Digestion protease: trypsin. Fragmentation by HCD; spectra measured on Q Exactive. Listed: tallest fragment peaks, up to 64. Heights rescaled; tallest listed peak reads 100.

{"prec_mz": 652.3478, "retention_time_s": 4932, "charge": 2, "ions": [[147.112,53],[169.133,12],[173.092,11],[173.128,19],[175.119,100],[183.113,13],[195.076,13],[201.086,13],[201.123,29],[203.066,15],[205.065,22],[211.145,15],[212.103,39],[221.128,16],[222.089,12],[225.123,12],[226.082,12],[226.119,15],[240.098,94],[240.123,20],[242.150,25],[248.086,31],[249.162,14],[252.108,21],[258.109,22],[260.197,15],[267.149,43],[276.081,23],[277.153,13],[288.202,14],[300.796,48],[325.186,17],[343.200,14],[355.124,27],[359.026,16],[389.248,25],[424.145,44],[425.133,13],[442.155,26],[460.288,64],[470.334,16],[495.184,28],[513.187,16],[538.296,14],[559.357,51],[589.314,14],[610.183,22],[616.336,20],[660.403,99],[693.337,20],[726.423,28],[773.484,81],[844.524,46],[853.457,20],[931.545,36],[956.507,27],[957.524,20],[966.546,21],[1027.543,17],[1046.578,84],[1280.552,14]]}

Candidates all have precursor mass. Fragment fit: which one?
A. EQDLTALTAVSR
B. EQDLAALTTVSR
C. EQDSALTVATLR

Result: C, EQDSALTVATLR.

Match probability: 99%
Peaks accounted for: {"y1": 175.119, "y6": 660.403, "b2-H2O": 240.098, "y10": 1046.578, "y7": 773.484, "y4": 460.288, "y5": 559.357, "y8": 844.524, "y9": 931.545, "internal-TV": 201.123, "b3-H2O": 355.124, "b4-H2O": 442.155, "y3": 389.248, "b2": 258.109, "internal-TV-CO": 173.128, "b5-H2O": 513.187, "internal-DS": 203.066, "y2": 288.202, "internal-TV-H2O": 183.113, "internal-AT": 173.092}